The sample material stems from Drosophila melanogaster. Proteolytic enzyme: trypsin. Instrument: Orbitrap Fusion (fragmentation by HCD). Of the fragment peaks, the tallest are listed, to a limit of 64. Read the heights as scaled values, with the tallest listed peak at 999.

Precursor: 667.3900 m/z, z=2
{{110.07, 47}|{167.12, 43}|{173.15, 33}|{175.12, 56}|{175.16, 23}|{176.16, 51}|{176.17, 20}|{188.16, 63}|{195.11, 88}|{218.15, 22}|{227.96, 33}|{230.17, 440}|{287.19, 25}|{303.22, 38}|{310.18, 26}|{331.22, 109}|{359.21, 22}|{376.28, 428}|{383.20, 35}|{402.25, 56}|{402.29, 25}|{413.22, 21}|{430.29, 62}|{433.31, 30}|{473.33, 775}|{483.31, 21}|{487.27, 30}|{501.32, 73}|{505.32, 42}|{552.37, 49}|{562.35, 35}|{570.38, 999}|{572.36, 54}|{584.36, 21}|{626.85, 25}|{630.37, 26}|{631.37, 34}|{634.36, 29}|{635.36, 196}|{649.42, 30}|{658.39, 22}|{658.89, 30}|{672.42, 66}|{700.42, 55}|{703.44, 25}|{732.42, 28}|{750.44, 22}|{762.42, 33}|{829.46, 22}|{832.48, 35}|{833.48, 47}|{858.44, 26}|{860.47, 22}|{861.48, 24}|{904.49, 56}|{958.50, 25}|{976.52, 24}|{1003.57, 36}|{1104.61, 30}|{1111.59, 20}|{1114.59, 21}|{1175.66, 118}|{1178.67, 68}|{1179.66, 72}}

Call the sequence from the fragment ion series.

The neutral mass calculated from the precursor m/z 667.3900 and charge 2+ is 1332.765 Da.

The y series is read from the C-terminus and starts from water plus a proton (19.018):
y1 376.28: +357.26 = K(+229.16)
y2 505.32: +129.04 = E
y3 634.36: +129.04 = E
y4 762.42: +128.06 = Q
y6 904.49: +142.07 = a gap consistent with A + A
From the end of the y ladder to the whole peptide (MH+): 429.28 = a gap (could be L/I + S, or T + V, after taking off the terminal +229.16, in either order)

b ions: N-terminus first, starting mass one proton (1.007):
b1 331.22: +330.21 = T with the terminal +229.16
b2 430.29: +99.07 = V
b3 501.32: +71.03 = A
b4 572.36: +71.04 = A
b5 700.42: +128.06 = Q
b6 829.46: +129.04 = E
b7 958.50: +129.04 = E
The last b ion falls 357.26 short of MH+ minus water, which corresponds to K(+229.16)

The match is the peptide (tmt)-TVAAQEEK(tmt). Its calculated mass is 1332.765 Da.

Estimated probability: 0.99
Peak labels:
  230.17 cleaved tag
  303.22 a1
  331.22 b1
  376.28 y1
  402.29 a2
  430.29 b2
  473.33 a3
  483.31 b3-H2O
  501.32 b3
  505.32 y2
  572.36 b4
  634.36 y3
  658.39 p-H2O²⁺
  658.89 p-H2O²⁺ isotope
  672.42 a5
  700.42 b5
  762.42 y4
  829.46 b6
  904.49 y6
  958.50 b7